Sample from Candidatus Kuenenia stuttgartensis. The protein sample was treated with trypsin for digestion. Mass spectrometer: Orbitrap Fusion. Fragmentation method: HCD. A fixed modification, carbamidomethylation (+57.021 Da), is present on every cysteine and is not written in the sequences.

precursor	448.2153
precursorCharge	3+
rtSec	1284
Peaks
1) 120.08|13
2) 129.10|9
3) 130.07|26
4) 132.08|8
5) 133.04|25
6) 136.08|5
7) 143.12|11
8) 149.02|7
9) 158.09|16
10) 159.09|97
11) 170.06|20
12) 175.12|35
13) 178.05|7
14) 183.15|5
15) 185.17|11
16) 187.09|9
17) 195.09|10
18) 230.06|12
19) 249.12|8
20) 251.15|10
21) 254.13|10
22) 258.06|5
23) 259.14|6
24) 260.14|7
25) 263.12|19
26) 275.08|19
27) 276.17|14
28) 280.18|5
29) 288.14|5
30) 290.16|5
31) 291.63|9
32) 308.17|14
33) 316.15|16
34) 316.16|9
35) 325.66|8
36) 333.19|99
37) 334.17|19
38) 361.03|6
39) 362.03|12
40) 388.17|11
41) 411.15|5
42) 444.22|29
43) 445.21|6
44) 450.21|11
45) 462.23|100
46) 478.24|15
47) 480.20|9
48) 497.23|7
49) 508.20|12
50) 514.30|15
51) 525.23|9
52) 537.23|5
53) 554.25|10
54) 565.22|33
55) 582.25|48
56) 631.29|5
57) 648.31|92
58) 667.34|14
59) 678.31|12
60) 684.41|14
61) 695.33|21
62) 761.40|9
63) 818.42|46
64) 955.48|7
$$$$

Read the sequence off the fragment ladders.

The precursor, m/z 448.2153 with charge state 3+, has neutral mass 1341.624 Da.

Stepping through the y ions from the C-terminus, beginning from water plus a proton (19.018):
y1 175.12: +156.10 = R
y2 276.17: +101.05 = T
y3 333.19: +57.02 = G
y4 462.23: +129.04 = E
y5 648.31: +186.08 = W
y6 761.40: +113.09 = L/I
y7 818.42: +57.02 = G
y8 955.48: +137.06 = H
MH+ - last y ion: 387.15 = an unresolved gap

b ladder from the N-terminus, baseline proton = 1.007:
b2 275.08: +274.07 = tentatively C(+57.02) + N, order unknown
b3 388.17: +113.09 = L/I
b4 525.23: +137.06 = H
b5 582.25: +57.02 = G
b6 695.33: +113.08 = L/I

Combined: [274.07]LHGLWEGTR. These steps give only the mass of each gap. L is written for L/I.

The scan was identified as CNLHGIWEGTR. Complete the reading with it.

The gap of 274.07 is C[Carbamidomethyl]N, calculated 274.074.
Whole peptide: calculated 1341.625 Da, measured 1341.624.

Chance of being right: 99%
Marked peaks: 175.12: y1 | 276.17: y2 | 333.19: y3 | 462.23: y4 | 648.31: y5 | 761.40: y6 | 818.42: y7 | 955.48: y8 | 478.24: y8 2+ | 275.08: b2 | 388.17: b3 | 525.23: b4 | 263.12: b4 2+ | 582.25: b5 | 291.63: b5 2+ | 695.33: b6 | 158.09: y1-NH3 | 259.14: y2-NH3 | 316.16: y3-NH3 | 444.22: y4-H2O | 445.21: y4-NH3 | 631.29: y5-NH3 | 316.15: y5-NH3 2+ | 258.06: b2-NH3 | 508.20: b4-NH3 | 565.22: b5-NH3 | 678.31: b6-NH3 | 133.04: a1 | 497.23: a4 | 554.25: a5 | 667.34: a6 | 195.09: HG internal | 251.15: LH internal | 308.17: LHG internal | 159.09: W immonium